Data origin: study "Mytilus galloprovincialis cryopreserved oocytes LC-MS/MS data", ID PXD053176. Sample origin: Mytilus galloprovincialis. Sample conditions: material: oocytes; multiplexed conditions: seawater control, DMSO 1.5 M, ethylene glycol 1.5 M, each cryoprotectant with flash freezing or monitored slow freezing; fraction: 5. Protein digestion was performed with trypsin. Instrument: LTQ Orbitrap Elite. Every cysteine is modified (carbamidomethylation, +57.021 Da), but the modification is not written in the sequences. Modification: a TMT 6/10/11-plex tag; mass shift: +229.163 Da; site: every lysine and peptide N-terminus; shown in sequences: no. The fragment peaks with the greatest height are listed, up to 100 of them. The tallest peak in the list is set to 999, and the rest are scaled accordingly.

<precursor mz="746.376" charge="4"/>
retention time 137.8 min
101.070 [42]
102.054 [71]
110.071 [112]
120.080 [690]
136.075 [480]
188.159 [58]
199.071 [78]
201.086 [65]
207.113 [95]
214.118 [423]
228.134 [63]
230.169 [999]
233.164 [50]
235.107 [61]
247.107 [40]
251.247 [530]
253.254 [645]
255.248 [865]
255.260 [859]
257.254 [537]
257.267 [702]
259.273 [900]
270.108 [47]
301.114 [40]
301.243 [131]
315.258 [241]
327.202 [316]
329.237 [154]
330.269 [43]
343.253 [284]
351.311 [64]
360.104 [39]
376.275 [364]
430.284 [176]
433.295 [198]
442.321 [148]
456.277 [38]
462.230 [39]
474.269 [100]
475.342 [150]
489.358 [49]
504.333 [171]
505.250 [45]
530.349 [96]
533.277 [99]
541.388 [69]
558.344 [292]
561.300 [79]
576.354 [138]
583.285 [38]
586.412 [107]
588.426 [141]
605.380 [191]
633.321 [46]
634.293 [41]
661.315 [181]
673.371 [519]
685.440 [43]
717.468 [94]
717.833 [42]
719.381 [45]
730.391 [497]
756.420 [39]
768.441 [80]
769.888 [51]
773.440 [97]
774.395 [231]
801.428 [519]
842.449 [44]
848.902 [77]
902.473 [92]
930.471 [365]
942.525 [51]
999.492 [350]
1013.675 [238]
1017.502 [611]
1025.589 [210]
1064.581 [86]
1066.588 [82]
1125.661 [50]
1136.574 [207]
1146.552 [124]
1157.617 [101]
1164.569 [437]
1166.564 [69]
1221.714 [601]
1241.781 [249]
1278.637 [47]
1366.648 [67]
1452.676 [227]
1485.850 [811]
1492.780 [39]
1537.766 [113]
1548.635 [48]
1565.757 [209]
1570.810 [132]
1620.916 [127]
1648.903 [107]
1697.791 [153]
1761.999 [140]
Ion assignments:
ion	m/z
y1+ +K	376.275
y2+ +G	433.295
y3+ +A	504.333
y4+ +T	605.380
y5+ +Y	768.441
b3+ +TSD	533.277
b8++	583.285
b11+ +AES	1452.676
b12+ +I	1565.757
b13++ +M	848.902
y18-NH3++	1166.564
b11-H2O++	717.833
a12+	1537.766
imm Q	101.070
imm E	102.054
imm Y	136.075
intact tag	230.169
Peptide matches:
#1 TSDTRPYDAESIMQYNLYTAGK (90%)
Chemical formula: C125[13C]8H206N30[15N]2O43S | Intensity explained: 16% | Bonds covered: 10 of 21 | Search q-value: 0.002 | Taxon: Mytilus galloprovincialis | Measured neutral mass: 2981.475 Da | Order not fixed by the main ion series: T1-D3, T4-D8, A9-S11, Q14-L17